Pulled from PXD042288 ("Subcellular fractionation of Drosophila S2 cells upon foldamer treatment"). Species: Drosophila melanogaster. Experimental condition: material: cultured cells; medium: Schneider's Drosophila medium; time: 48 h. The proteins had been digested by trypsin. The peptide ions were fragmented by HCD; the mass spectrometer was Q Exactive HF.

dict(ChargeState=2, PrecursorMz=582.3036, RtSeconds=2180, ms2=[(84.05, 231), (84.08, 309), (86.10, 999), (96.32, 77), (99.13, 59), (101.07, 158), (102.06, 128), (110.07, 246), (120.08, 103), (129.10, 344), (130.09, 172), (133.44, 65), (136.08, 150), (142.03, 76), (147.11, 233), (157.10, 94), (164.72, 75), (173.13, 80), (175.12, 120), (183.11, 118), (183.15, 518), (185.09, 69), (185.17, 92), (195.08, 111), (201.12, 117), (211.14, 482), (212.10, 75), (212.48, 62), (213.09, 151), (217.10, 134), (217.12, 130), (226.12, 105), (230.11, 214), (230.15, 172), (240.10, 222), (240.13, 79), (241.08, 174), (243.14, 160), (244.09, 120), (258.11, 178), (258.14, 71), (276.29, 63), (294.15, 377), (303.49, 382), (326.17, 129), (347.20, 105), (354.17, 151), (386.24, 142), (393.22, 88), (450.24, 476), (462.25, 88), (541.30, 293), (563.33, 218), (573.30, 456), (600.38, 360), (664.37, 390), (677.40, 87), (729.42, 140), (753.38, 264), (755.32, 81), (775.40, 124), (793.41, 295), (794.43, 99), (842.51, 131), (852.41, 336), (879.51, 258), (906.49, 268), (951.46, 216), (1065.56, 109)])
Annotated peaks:
mz,ion
147.11,y1+ +K
294.15,y2+ +M[+15.9949]
393.22,y3+ +V
450.24,y4+ +G
563.33,y5+ +L
664.37,y6+ +T
793.41,y7+ +E
906.49,y8+ +L
258.11,b2+ +QE
129.10,y1-H2O+
130.09,y1-NH3+
230.15,y2-CH4SO+
386.24,y4-CH4SO+
600.38,y6-CH4SO+
729.42,y7-CH4SO+
775.40,y7-H2O+
842.51,y8-CH4SO+
240.10,b2-H2O+
241.08,b2-NH3+
354.17,b3-NH3+
753.38,b7-H2O+
101.07,a1+
230.11,a2+
573.30,prec-H2O++
157.10,internal GV
243.14,internal EL
84.05,Imm-E-H2O
84.08,Imm-K-NH3
86.10,Imm-L/I
102.06,Imm-E
Putative IDs:
- QELETLGVM[+15.9949]K - near certain
PTMs: oxidation on M9
Elemental formula: C49H86N12O18S
Calculated mass: 1162.5904 Da
Share of listed intensity explained: 57%
Backbone bonds with an ion: 8 of 9
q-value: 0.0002
From protein: LD07294p (Tap42, Q9VJZ5)
Taxon: Drosophila melanogaster
Order not fixed by the main ion series: Q1-E2